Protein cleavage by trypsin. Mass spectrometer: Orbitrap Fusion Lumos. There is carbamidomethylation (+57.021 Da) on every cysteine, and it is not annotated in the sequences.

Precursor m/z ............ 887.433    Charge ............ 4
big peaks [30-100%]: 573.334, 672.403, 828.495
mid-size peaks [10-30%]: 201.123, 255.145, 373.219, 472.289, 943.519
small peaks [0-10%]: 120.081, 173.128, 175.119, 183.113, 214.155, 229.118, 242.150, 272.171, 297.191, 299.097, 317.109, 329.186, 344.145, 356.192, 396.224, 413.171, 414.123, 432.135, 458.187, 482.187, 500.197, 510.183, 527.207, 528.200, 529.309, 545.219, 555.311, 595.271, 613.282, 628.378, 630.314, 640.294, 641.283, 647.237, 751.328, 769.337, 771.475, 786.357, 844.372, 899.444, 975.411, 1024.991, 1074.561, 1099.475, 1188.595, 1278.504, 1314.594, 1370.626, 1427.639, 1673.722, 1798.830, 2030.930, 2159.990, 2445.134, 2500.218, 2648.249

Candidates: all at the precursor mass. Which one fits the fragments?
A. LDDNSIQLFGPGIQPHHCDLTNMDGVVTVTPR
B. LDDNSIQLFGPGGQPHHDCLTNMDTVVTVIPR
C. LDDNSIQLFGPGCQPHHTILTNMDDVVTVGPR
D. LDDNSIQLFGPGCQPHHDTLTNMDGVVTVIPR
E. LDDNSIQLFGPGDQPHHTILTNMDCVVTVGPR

LDDNSIQLFGPGIQPHHCDLTNMDGVVTVTPR, option A.

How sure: 99%
Explained peaks:
y1: 175.119
y2: 272.171
y3: 373.219
y4: 472.289
y5: 573.334
y6: 672.403
y7: 771.475
y8: 828.495
y9: 943.519
y10: 1074.561
y11: 1188.595
y18 2+: 1024.991
y24: 2648.249
b2: 229.118
b3: 344.145
b4: 458.187
b5: 545.219
b7: 786.357
b8: 899.444
y2-NH3: 255.145
y3-NH3: 356.192
y19-NH3: 2159.990
b5-H2O: 527.207
b6-H2O: 640.294
b6-NH3: 641.283
b7-NH3: 769.337
a2: 201.123
internal IQ-CO: 214.155
internal IQ: 242.150
internal DNS-H2O: 299.097
internal DNS: 317.109
internal PGIQ: 396.224
internal DDNS: 432.135
internal PHHCD: 647.237
imm. F: 120.081